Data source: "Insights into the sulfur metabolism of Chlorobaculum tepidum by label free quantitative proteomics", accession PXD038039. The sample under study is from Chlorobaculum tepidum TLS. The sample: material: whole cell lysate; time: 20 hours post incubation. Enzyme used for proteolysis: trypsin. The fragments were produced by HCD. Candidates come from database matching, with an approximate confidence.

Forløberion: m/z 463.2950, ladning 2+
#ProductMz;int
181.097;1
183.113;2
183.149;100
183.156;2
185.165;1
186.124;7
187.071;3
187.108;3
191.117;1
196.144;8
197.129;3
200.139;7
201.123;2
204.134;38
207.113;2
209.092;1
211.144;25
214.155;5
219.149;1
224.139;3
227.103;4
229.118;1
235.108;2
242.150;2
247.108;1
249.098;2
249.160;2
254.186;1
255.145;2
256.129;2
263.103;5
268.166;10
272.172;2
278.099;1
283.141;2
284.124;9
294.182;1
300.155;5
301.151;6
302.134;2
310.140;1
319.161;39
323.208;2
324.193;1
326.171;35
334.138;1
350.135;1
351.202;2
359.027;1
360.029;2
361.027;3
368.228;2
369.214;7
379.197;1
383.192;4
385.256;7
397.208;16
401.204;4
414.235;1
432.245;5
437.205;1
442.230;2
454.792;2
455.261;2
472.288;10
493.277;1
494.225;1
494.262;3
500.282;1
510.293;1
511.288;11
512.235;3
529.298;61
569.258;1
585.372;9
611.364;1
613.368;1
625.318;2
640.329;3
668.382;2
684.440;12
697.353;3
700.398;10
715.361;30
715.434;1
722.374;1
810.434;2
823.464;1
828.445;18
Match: QIVLSPLR (confidence 90%)
Modified residues: none
Formula: C42H76N12O11
Monoisotopic mass: 924.5757 Da
Explained intensity: 9%
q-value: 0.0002
Protein: Sigma-54-dependent transcriptional regulator (CT0108, Q8KG60)
Neutral mass: 924.575 Da
Order taken from the database: Q1-I2, P6-R8
Ion assignments: 385.256 is y3+, 472.288 is y4+, 585.372 is y5+, 684.440 is y6+, 242.150 is b2+, 368.228 is y3-NH3+, 455.261 is y4-NH3+, 224.139 is b2-H2O+, 323.208 is b3-H2O+, 324.193 is b3-NH3+, 214.155 is a2+